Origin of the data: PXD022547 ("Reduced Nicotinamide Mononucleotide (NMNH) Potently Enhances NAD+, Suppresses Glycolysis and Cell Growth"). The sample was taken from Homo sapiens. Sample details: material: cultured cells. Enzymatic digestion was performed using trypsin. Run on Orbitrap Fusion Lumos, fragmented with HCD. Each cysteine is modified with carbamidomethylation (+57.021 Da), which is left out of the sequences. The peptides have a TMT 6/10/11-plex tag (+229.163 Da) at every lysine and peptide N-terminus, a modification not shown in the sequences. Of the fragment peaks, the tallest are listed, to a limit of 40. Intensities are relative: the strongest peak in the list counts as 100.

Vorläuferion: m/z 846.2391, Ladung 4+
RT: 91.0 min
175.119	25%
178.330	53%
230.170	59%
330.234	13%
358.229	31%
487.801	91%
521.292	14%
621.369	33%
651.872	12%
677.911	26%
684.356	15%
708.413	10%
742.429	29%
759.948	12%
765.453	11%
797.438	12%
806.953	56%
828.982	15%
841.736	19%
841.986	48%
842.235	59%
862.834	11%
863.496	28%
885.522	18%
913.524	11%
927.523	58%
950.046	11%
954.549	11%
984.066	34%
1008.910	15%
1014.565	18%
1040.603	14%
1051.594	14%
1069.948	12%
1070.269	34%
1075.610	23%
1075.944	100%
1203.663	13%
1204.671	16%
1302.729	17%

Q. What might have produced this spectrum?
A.
1) QYYLSKIEELQLIVNDKSQNLR: almost certain

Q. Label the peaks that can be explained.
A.
y1: 175.119
cleaved tag: 230.170
a1: 330.234
b1: 358.229
y6++: 487.801
b2: 521.292
b6++: 621.369
y9++: 651.872
b7++: 677.911
b3: 684.356
y10++: 708.413
b8++: 742.429
b4: 797.438
b9++: 806.953
y12++: 828.982
precursor-H2O++++: 841.736
precursor-NH3++++: 841.986
precursor-NH3++++ isotope: 842.235
b10++: 863.496
y13++: 885.522
b11++: 927.523
y14++: 950.046
y20+++: 954.549
b12++: 984.066
y21+++: 1008.910
y15++: 1014.565
b13++: 1040.603
b21+++: 1069.948
y8: 1203.663
b16++: 1204.671
y9: 1302.729

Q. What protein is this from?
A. 26S proteasome regulatory subunit 8 (PSMC5, P62195), residues 22 to 43.

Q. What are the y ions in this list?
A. y1, y6, y8, y9, y10, y12, y13, y14, y15, y20 and y21.